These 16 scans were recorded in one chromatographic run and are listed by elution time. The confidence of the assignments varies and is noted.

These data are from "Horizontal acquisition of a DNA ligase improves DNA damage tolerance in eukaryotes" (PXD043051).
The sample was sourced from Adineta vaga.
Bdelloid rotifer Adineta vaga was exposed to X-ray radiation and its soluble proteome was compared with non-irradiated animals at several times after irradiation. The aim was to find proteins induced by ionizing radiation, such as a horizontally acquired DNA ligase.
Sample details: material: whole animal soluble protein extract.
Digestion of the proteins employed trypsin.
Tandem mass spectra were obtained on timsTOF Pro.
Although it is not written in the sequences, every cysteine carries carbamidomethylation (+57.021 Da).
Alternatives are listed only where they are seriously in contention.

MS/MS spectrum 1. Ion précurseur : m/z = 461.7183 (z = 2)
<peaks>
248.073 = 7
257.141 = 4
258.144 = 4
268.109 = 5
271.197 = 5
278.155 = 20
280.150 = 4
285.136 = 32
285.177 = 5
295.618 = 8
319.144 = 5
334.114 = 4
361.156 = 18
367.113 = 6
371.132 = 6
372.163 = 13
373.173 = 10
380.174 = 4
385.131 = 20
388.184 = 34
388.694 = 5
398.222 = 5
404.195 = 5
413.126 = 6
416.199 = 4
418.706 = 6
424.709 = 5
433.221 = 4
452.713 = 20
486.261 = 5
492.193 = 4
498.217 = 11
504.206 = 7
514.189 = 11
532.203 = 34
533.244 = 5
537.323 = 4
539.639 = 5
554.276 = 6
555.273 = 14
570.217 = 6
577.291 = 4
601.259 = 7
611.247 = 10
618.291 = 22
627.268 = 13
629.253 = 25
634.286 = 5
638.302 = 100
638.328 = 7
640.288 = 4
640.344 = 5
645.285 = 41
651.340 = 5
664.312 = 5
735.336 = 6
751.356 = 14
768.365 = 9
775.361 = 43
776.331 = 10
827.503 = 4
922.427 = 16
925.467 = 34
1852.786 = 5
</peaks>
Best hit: FHSCLMK
Confidence: confident
Modified residues: only the fixed ones
Molecular formula: C40H63N11O10S2
Explained intensity: 59%
Neutral mass: 921.422 Da
Residues whose order the peaks leave open: none
Matched peaks:
638.30: y5
775.36: y6
645.29: b5
532.20: b4
388.18: y6²⁺
285.14: b2
385.13: internal-HSC
452.71: prec-H2O²⁺
278.16: y2
361.16: internal-SCL
922.43: prec
372.16: b3
627.27: b5-H2O
498.22: internal-HSCL
514.19: b4-H2O
776.33: b6
248.07: internal-SC
504.21: a4
492.19: internal-SCLM
257.14: a2

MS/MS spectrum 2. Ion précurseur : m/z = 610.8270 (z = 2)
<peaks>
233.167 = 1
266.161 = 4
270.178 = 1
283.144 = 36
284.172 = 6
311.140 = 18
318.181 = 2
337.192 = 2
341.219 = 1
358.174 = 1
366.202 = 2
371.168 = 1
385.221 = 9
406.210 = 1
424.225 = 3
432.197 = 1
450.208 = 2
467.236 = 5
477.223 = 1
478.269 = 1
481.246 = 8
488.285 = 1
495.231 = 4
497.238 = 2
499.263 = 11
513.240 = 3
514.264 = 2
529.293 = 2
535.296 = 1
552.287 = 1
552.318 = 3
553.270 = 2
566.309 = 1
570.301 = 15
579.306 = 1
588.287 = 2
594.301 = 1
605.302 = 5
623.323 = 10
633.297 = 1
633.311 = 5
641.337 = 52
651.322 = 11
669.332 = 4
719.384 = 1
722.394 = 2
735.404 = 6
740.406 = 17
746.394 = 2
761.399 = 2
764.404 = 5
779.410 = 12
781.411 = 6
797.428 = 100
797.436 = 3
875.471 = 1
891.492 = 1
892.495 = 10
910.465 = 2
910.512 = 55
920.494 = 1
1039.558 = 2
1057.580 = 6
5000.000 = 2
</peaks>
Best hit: YFIGVAANTHK
Confidence: confident
Modified residues: none
Molecular formula: C57H85N15O15
Explained intensity: 79%
Neutral mass: 1219.639 Da
Residues whose order the peaks leave open: H10-K11
Matched peaks:
797.43: y8
910.51: y9
641.34: y6
283.14: a2
311.14: b2
740.41: y7
570.30: y5
779.41: y8-H2O
499.26: y4
623.32: y6-H2O
892.50: y9-H2O
385.22: y3
481.25: b4
284.17: y2
1057.58: y10
266.16: y2-H2O
424.23: b3
722.39: b7
318.18: internal-FIG
553.27: y5-NH3
529.29: y10²⁺
552.29: y5-H2O
358.17: internal-AANT
406.21: b3-H2O
341.22: internal-IGVA

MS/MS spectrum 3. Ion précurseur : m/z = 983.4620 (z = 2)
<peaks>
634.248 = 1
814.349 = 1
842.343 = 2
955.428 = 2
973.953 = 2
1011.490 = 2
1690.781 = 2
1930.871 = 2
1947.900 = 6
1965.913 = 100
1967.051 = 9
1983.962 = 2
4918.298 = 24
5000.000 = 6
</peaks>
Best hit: FQQDDAHIFCTQSQIK
Confidence: probable
Modified residues: only the fixed ones
Molecular formula: C85H128N24O28S
Explained intensity: 69%
Neutral mass: 1964.909 Da
Residues whose order the peaks leave open: F1-Q2, Q3-D5, A6-H7, F9-K16
Matched peaks:
1965.91: prec
1011.49: y8
842.34: b7
1690.78: y14
955.43: b8
634.25: b5
814.35: a7

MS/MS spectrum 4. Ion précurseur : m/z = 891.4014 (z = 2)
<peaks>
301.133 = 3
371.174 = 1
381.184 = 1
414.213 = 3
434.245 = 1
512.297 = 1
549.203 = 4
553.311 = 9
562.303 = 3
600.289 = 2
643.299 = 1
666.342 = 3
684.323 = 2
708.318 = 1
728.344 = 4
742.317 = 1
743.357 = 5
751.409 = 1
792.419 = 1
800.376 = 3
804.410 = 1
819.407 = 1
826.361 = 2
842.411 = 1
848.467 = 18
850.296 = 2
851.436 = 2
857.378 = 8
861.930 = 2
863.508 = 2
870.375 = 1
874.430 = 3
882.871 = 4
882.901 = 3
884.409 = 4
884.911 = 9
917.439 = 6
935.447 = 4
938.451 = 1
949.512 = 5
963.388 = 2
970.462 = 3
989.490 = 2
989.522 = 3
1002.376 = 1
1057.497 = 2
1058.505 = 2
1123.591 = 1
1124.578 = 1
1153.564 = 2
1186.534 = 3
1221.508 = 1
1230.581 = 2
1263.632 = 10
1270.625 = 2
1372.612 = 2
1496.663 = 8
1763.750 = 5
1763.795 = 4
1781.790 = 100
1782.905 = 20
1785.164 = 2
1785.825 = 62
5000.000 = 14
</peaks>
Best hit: [-17.0265]-QDNAHEDGIWAGAWTK
Confidence: probable
Modified residues: cyclisation to pyroglutamate on the N-terminus
Molecular formula: C79H108N22O26
Explained intensity: 31%
Neutral mass: 1780.788 Da
Residues whose order the peaks leave open: Q1-H5, E6-D7, W10-A11, G12-A13, W14-K16
Matched peaks:
1781.79: prec
549.20: b5
882.87: prec-NH3²⁺
562.30: y5
989.52: y9
963.39: b9
850.30: b8
434.25: y3
819.41: y7

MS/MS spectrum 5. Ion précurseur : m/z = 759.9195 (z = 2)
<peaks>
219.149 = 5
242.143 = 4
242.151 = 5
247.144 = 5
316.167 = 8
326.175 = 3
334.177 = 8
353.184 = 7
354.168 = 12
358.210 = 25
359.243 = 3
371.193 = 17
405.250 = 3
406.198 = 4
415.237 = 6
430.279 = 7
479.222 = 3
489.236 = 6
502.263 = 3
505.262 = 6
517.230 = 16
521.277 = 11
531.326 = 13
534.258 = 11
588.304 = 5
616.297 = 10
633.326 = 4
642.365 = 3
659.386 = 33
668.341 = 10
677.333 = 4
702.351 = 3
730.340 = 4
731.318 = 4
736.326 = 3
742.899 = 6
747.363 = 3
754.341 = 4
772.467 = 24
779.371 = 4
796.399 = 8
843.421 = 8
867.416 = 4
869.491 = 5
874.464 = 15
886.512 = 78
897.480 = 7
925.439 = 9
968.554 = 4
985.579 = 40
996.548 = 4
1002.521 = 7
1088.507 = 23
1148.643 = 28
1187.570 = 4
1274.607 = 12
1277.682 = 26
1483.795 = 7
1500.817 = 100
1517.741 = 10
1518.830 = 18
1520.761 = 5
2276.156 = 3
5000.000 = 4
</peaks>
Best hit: QLEYVNLQTALAR
Confidence: confident
Modified residues: none
Molecular formula: C67H111N19O21
Explained intensity: 52%
Neutral mass: 1517.824 Da
Residues whose order the peaks leave open: Q1-L2, L11-R13
Matched peaks:
886.51: y8
985.58: y9
659.39: y6
1148.64: y10
1277.68: y11
772.47: y7
1518.83: prec
371.19: b3
517.23: b4-NH3
531.33: y5
354.17: b3-NH3
534.26: b4
616.30: b5-NH3
843.42: b7-NH3
430.28: y4
353.18: b3-H2O
869.49: y8-NH3
242.15: b2
968.55: y9-NH3
730.34: b6-NH3
633.33: b5
406.20: internal-LEY
747.36: b6
359.24: y3
642.37: y6-NH3

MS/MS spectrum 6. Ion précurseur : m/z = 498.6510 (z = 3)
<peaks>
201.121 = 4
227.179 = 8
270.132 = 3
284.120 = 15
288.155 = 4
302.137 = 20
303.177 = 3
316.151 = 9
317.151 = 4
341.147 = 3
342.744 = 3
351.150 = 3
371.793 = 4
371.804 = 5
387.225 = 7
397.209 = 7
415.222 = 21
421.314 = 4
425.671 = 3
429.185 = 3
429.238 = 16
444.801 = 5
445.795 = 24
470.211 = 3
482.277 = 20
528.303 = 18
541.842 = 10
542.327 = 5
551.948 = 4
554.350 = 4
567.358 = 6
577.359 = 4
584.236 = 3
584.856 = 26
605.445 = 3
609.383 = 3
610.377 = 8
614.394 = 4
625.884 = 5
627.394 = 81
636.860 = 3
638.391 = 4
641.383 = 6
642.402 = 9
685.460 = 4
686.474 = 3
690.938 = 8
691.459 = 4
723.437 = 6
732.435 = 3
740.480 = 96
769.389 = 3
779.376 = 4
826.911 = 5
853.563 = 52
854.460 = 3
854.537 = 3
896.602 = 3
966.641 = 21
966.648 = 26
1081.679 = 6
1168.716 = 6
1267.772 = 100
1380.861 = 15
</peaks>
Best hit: LLVSDLLIKPVQR
Confidence: confident
Modified residues: none
Molecular formula: C69H124N18O18
Explained intensity: 71%
Neutral mass: 1492.931 Da
Residues whose order the peaks leave open: K9-V11, Q12-R13
Matched peaks:
1267.77: y11
740.48: y6
627.39: y5
853.56: y7
584.86: y10²⁺
966.65: y8
415.22: internal-LVSD
302.14: internal-VSD
482.28: y4-NH3
528.30: b5
429.24: internal-SDLL
1380.86: y12
316.15: internal-SDL
610.38: y5-NH3
227.18: b2
690.94: y12²⁺
1081.68: y9
641.38: b6
1168.72: y10
625.88: y11-NH3²⁺
303.18: y2

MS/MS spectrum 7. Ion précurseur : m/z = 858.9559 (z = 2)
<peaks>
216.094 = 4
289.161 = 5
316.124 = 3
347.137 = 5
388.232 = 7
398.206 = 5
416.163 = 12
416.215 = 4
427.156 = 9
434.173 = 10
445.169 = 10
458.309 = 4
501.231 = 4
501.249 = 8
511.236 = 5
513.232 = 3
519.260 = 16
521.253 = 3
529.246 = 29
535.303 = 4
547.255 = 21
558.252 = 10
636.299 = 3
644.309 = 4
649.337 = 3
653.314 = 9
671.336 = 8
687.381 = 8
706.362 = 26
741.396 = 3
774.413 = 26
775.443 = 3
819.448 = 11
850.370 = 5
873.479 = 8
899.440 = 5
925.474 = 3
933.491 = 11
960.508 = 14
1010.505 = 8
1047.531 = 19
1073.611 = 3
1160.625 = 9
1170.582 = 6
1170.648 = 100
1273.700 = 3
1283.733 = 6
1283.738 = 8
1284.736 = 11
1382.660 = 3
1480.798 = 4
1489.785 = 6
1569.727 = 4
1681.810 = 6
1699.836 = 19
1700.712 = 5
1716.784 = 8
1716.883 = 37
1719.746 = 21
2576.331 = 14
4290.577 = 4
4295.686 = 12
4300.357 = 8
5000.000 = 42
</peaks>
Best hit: MSQSLPLSVSGGDGLLR
Confidence: confident
Modified residues: none
Molecular formula: C72H125N21O25S
Explained intensity: 40%
Neutral mass: 1715.897 Da
Residues whose order the peaks leave open: M1-Q3, G11-D13, G14-R17
Matched peaks:
1170.65: y12
529.25: b5-H2O
774.41: y8
547.26: b5
519.26: a5
960.51: y10
416.16: b4-H2O
434.17: b4
687.38: y7
873.48: y9
1283.73: y13
347.14: b3
1480.80: y15-H2O
458.31: y4
644.31: b6
416.22: internal-SQSL
741.40: y15-NH3²⁺
925.47: b9-H2O
Probable second peptide in the scan: NNSELLNNLGNFVNR, charge 2, m/z 859.44; its peaks: y2 289.16, b3 316.12, y3 388.23, b4 445.17, y4 535.30, b5 558.25, y5 649.34, b6 671.34, y6 706.36, y7 819.45, y8 933.49, y9 1047.53, y10 1160.63, y11 1273.70, y13 1489.79

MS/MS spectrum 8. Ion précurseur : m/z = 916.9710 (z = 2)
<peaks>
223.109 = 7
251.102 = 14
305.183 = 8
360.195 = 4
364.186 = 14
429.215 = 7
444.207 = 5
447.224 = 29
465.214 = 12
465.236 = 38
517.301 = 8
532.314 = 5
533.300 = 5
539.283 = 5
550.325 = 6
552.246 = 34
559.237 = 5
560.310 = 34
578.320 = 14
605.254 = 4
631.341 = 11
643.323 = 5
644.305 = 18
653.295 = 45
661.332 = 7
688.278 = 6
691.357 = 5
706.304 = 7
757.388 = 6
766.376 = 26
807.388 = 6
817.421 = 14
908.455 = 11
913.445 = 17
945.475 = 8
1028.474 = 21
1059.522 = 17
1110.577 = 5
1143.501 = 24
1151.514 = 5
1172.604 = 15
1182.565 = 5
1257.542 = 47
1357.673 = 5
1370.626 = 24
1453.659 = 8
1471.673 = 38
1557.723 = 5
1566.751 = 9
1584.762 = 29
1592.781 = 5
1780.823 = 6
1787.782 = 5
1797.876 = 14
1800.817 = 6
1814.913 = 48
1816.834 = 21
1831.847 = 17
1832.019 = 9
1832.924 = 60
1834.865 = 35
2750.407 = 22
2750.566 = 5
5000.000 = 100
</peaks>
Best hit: QLSFNALNQWNEQIK
Confidence: probable
Modified residues: none
Molecular formula: C82H125N23O25
Explained intensity: 17%
Neutral mass: 1831.927 Da
Residues whose order the peaks leave open: Q1-F4, N5-A6, E12-K15
Matched peaks:
1832.92: prec
644.31: b6-NH3
1059.52: y8
1172.60: y9
817.42: y6
908.46: prec-NH3²⁺
631.34: y5
517.30: y4
945.48: y7
661.33: b6
757.39: b7-NH3
1357.67: y11
643.32: b6-H2O
Probable second peptide in the scan: SYITLNDDFLTSCTGK, charge 2, m/z 917.93; its peaks: b2 251.10, y3 305.18, b3 364.19, y4 465.21, b4 465.24, y5 552.25, b5 578.32, y6 653.30, y7 766.38, b7 807.39, y8 913.45, y9 1028.47, y10 1143.50, b10 1182.57, y11 1257.54, y12 1370.63, y13 1471.67, y14 1584.76

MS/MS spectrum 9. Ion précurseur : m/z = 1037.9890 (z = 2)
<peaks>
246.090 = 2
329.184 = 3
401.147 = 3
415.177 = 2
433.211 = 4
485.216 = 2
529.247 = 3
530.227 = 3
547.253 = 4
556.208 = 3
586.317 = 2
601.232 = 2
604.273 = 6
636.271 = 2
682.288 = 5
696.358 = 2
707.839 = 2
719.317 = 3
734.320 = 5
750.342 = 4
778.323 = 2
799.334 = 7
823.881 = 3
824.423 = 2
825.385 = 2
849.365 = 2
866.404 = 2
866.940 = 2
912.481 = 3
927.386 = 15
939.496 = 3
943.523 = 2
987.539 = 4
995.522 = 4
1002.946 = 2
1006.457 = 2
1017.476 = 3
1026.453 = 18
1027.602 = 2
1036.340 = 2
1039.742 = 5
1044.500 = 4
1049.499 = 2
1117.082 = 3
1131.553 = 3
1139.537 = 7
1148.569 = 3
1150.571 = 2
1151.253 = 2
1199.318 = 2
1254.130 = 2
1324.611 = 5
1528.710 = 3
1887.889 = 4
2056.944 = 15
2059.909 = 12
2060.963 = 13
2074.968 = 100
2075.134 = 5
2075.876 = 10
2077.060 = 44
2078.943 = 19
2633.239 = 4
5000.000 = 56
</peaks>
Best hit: TSMLNGFNALVQYCEEAK
Confidence: confident
Modified residues: only the fixed ones
Molecular formula: C89H139N23O30S2
Explained intensity: 20%
Neutral mass: 2073.963 Da
Residues whose order the peaks leave open: T1-L4, N8-A9, C14-K18
Matched peaks:
1026.45: y8
927.39: y7
1139.54: y9
799.33: y6
604.27: b6
1324.61: y11
734.32: b7-NH3
547.25: b5
433.21: b4
329.18: y3-H2O
530.23: b5-NH3
1148.57: b11
529.25: b5-H2O
1528.71: y13
1131.55: b11-NH3
636.27: y5
1049.50: b10

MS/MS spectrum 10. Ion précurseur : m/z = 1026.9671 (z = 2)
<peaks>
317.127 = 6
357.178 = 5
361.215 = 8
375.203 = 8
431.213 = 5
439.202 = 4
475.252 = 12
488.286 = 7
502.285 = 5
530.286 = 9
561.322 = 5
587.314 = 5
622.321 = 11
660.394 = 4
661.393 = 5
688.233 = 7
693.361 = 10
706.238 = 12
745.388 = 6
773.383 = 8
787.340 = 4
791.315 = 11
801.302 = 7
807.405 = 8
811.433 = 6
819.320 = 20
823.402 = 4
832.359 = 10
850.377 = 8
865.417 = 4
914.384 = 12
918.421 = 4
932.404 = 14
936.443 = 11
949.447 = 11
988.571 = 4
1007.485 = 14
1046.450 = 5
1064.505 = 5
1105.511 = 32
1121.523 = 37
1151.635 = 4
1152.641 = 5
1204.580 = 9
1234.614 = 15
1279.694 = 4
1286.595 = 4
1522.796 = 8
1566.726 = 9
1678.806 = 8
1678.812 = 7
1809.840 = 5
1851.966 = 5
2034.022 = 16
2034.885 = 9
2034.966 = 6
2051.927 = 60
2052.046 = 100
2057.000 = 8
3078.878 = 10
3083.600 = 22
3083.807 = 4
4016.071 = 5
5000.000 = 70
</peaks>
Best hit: DQMSEDLINAENAFNDVK
Confidence: confident
Modified residues: none
Molecular formula: C85H133N23O34S
Explained intensity: 28%
Neutral mass: 2051.920 Da
Residues whose order the peaks leave open: D1-Q2, S4-D6, D16-K18
Matched peaks:
1121.52: y10
819.32: b7
1234.61: y11
932.40: b8
1007.49: y9
914.38: b8-H2O
706.24: b6
475.25: y4
936.44: y8
622.32: y5
693.36: y6
1678.81: y15
361.22: y3
807.41: y7
801.30: b7-H2O
688.23: b6-H2O
1809.84: y16
1046.45: b9
Probable second peptide in the scan: LSTEVGWQYQTVVATLEK, charge 2, m/z 1026.54; its peaks: b4 431.21, b5 530.29, y6 660.39, b7 773.38, y9 988.57, b9 1064.51, y10 1151.64, y11 1279.69, y13 1522.80, y16 1851.97

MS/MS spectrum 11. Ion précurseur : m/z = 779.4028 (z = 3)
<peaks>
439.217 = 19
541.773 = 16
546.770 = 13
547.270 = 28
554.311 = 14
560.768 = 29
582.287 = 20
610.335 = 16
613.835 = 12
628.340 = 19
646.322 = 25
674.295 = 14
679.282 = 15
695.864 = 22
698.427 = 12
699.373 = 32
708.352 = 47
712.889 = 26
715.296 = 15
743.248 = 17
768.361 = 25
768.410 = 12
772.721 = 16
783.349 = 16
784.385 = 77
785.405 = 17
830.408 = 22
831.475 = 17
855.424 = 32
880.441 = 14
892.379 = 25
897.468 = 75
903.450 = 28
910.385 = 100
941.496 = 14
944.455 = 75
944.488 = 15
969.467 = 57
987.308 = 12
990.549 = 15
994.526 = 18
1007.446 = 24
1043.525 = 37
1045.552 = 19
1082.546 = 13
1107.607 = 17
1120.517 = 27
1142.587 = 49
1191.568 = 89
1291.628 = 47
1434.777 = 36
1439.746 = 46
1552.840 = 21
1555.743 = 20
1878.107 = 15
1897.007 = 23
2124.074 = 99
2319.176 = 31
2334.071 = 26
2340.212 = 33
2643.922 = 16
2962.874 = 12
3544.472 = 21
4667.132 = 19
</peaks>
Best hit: LADEQNILPLFLNFSAQTSSK
Confidence: probable
Modified residues: none
Molecular formula: C105H166N26O34
Explained intensity: 26%
Neutral mass: 2335.187 Da
Residues whose order the peaks leave open: L1-I7, S15-K21
Matched peaks:
784.39: b7
897.47: b8
969.47: y9
708.35: y7
1439.75: y13
855.42: y8
1897.01: b17-H2O
1552.84: y14
994.53: b9
1107.61: b10
541.77: y10²⁺
880.44: b8-NH3
1082.55: y10
768.41: y14-NH3²⁺

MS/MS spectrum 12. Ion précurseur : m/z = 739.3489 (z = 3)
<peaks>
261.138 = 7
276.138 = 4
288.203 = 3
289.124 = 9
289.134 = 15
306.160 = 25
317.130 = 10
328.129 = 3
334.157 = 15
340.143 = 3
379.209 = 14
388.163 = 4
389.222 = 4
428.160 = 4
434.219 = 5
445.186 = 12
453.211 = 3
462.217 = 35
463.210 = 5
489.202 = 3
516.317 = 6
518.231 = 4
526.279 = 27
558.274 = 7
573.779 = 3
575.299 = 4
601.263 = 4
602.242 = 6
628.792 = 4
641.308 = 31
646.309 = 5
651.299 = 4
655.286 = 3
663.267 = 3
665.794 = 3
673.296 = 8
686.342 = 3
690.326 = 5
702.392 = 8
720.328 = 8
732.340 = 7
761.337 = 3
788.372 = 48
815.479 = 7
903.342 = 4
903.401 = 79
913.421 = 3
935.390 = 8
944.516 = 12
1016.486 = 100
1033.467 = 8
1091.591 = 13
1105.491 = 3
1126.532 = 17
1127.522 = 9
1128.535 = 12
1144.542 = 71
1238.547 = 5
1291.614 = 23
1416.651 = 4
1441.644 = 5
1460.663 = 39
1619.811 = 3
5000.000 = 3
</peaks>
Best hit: [-17.0265]-QKIGCAFDLFHQFASGHNR
Confidence: possible
Neutral mass: 2215.025 Da
Matched peaks:
1016.49: b9
903.40: b8
788.37: b7
641.31: b6
526.28: internal-LFHQ
573.78: b10-NH3²⁺

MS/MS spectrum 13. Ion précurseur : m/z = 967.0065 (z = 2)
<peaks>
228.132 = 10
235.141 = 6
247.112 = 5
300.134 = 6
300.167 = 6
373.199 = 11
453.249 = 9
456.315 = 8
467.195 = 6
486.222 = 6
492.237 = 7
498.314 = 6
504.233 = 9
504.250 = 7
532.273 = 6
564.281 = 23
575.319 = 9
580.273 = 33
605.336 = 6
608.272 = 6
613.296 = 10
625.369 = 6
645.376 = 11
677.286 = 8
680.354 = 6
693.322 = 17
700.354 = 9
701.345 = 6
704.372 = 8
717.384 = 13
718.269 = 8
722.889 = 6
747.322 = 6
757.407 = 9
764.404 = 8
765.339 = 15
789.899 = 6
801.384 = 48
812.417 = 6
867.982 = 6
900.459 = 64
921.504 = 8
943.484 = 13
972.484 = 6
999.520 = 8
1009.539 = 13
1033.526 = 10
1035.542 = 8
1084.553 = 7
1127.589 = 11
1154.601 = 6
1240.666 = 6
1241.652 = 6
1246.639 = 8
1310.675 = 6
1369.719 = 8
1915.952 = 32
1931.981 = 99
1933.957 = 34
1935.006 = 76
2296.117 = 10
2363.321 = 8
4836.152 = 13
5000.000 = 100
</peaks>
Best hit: [-17.0265]-QPINQELQVVTNYFTR
Confidence: probable
Modified residues: cyclisation to pyroglutamate on the N-terminus
Molecular formula: C87H133N23O27
Explained intensity: 22%
Neutral mass: 1931.998 Da
Residues whose order the peaks leave open: Q1-Q5, N12-R16
Matched peaks:
900.46: y7
801.38: y6
564.28: b5
693.32: b6
1127.59: y9
1033.53: b9
453.25: internal-PINQ
700.35: y5
999.52: y8
1369.72: y11
1240.67: y10

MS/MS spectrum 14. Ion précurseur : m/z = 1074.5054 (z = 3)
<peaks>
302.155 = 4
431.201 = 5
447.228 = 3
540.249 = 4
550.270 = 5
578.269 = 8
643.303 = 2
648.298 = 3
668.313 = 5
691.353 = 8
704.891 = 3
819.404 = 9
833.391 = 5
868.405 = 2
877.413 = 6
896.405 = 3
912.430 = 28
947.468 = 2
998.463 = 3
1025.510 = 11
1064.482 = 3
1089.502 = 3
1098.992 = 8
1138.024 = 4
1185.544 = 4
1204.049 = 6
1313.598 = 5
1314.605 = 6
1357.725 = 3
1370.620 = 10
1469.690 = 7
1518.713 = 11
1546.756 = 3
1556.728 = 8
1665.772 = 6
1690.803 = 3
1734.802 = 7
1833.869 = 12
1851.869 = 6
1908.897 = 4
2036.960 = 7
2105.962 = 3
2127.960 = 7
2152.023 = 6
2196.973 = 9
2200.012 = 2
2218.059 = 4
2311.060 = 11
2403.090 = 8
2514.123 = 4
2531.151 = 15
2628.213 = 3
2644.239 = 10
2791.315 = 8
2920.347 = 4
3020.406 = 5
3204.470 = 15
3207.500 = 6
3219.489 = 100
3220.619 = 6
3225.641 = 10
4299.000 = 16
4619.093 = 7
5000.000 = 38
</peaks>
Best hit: MAVEFLQQFTDHAFSVGQCLPFQFMDK
Confidence: confident
Modified residues: only the fixed ones
Molecular formula: C147H213N35O41S3
Explained intensity: 51%
Neutral mass: 3220.494 Da
Residues whose order the peaks leave open: M1-V3, T10-A13, F24-K27
Matched peaks:
912.43: y7
2531.15: y21
1833.87: b16-H2O
1025.51: y8
1518.71: b13
1370.62: y11
2644.24: y22
2196.97: b19
819.40: b7
1556.73: y13
2791.32: y23
2403.09: y20
578.27: b5
691.35: b6
1098.99: b19²⁺
2036.96: b18
2127.96: y18
1469.69: y12
1734.80: b15-H2O
1851.87: b16
1204.05: b21²⁺
1314.61: y10 M+1
1665.77: b14
431.20: b4
833.39: b14²⁺
1313.60: y10
668.31: y5
550.27: a5
2920.35: y24
1185.54: y9
2514.12: y21-NH3
1908.90: b17
302.16: b3
540.25: y4
1138.02: y19²⁺
1064.48: y18²⁺
648.30: y10-H2O²⁺
947.47: b8
868.41: b15-NH3²⁺

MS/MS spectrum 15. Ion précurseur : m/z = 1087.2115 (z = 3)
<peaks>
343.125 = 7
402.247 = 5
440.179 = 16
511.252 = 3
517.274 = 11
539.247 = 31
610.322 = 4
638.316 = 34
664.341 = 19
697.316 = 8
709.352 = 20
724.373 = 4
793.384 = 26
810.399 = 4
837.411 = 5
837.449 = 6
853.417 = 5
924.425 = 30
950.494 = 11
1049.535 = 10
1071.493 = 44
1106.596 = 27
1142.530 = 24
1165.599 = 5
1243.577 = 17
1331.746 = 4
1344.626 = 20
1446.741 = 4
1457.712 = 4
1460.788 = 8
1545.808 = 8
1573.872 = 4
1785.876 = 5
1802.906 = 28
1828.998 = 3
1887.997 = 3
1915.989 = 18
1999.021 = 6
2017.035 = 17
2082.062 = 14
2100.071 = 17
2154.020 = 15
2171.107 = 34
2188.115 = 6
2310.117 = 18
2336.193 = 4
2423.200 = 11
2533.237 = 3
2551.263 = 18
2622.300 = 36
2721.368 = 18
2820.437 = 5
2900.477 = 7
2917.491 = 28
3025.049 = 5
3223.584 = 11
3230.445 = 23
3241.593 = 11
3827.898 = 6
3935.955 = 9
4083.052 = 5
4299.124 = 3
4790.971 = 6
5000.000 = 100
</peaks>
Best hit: [+42.0106]-ANDPVVAQLRPDQVQEITTAFMEFDINR
Confidence: confident
Modified residues: acetylation on the N-terminus
Molecular formula: C142H223N39O47S
Explained intensity: 73%
Neutral mass: 3258.613 Da
Residues whose order the peaks leave open: A1-D3, P11-Q13, Q15-E16, I26-R28
Matched peaks:
1071.49: y8
2622.30: y22
638.32: b6
2171.11: b20-H2O
539.25: b5
924.43: y7
1802.91: b16
2917.49: y25
1106.60: b10
793.38: y6
1142.53: y9
1344.63: y11
709.35: b7
664.34: y5
1915.99: b17
2551.26: y21
2310.12: y19
2721.37: y23
2017.04: b18
1243.58: y10
2100.07: b19-H2O
440.18: b4
2154.02: y18
2423.20: y20
950.49: b9
517.27: y4
1545.81: b14
697.32: internal-PDQVQE
343.13: b3
2900.48: y25-NH3
1999.02: b18-H2O
402.25: y3
2820.44: y24
837.41: b8
1785.88: b16-NH3
1446.74: b13
2336.19: b21
1457.71: y12
610.32: a6
511.25: a5
1888.00: a17
2533.24: y21-H2O

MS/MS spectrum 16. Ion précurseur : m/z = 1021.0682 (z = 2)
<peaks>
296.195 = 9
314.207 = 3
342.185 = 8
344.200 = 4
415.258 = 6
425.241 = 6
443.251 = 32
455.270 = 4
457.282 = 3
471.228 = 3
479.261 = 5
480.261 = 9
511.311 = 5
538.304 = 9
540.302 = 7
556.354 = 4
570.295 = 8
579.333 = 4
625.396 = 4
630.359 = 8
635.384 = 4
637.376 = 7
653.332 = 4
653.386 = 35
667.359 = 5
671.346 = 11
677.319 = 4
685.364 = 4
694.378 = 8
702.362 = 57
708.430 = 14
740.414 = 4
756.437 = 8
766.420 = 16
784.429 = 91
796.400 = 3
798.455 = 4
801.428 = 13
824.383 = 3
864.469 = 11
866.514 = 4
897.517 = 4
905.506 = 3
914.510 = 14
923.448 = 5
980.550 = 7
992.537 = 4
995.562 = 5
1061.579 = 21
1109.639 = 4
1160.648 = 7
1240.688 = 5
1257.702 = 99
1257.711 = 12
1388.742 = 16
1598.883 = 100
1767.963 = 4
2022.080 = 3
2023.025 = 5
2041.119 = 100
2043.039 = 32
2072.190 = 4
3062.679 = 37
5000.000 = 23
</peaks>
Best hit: LTVEPLMPIFVVPLMDAR
Confidence: probable
Modified residues: none
Molecular formula: C95H157N21O24S2
Explained intensity: 67%
Neutral mass: 2040.122 Da
Residues whose order the peaks leave open: L1-V3, I9-V11, P13-R18
Matched peaks:
1598.88: y14
2041.12: prec
1257.70: y11
784.43: b7
702.36: y6
653.39: b6
443.25: b4
766.42: b7-H2O
1388.74: y12
801.43: y7
864.47: y15²⁺
296.20: b3-H2O
756.44: a7
342.19: internal-PLM
540.30: b5
1160.65: y10
425.24: b4-H2O
415.26: a4
1240.69: b11
625.40: a6
455.27: internal-LMPI
635.38: b6-H2O
457.28: internal-PIFV
314.21: b3
471.23: internal-EPLM